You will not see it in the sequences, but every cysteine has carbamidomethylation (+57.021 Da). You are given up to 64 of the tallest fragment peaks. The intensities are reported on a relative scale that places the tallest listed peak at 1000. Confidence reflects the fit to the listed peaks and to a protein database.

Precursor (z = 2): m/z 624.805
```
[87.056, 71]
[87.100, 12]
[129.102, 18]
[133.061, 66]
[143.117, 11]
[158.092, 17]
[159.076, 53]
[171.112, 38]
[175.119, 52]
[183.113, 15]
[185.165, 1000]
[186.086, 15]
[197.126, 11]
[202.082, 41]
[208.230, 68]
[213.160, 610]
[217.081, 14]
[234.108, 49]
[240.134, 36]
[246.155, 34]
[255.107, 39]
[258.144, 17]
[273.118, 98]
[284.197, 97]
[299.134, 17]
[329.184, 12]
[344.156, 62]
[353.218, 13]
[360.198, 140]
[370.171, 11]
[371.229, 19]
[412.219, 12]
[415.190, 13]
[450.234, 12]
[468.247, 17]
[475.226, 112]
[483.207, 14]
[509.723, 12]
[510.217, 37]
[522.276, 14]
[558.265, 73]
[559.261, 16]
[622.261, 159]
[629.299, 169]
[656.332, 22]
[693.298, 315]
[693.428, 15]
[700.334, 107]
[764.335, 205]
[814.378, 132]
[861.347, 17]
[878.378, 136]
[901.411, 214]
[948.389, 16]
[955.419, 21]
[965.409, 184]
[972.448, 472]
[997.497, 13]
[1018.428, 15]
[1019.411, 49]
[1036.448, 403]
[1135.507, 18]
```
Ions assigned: imm(N) (87.056) | int(VA-CO) (143.117) | y1-NH3+ (158.092) | int(AS) (159.076) | int(VA) (171.112) | y1+ (175.119) | a2+ (185.165) | int(NA) (186.086) | int(SN) (202.082) | b2+ (213.160) | int(VAS-H2O) (240.134) | y2+ (246.155) | int(ASN-H2O) (255.107) | int(VAS) (258.144) | int(ASN) (273.118) | b3+ (284.197) | int(ASNA) (344.156) | b4-H2O+ (353.218) | y3+ (360.198) | b4+ (371.229) | b5-NH3+ (468.247) | y4+ (475.226) | y9++ (483.207) | y10-H2O++ (509.723) | y10-NH3++ (510.217) | y5-CH4SO+ (558.265) | y11-H2O++ (559.261) | y5+ (622.261) | y6-CH4SO+ (629.299) | y6+ (693.298) | y7-CH4SO+ (700.334) | y7+ (764.335) | y8-CH4SO+ (814.378) | y8-NH3+ (861.347) | y8+ (878.378) | y9-CH4SO+ (901.411) | y9-NH3+ (948.389) | y9+ (965.409) | y10-CH4SO+ (972.448) | y10-H2O+ (1018.428) | y10-NH3+ (1019.411) | y10+ (1036.448) | y11+ (1135.507)
Possible peptides:
1. LVASNAAM[+15.9949]DNAR | high, 99%
Mods: oxidation on M8
Elemental formula: C49H85N17O19S
Monoisotopic mass: 1247.5928 Da
Explained intensity: 93%
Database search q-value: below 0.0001
Protein match: Acyl-CoA dehydrogenase (RAM_40710, A0A9R0P5G8)
Organism: Amycolatopsis mediterranei
Neutral mass: 1247.595 Da
Order taken from the database: none

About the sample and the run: The sample was obtained from Amycolatopsis mediterranei S699. The sample: material: cells. The peptides result from digestion with trypsin. Tandem mass spectra were obtained on Q Exactive.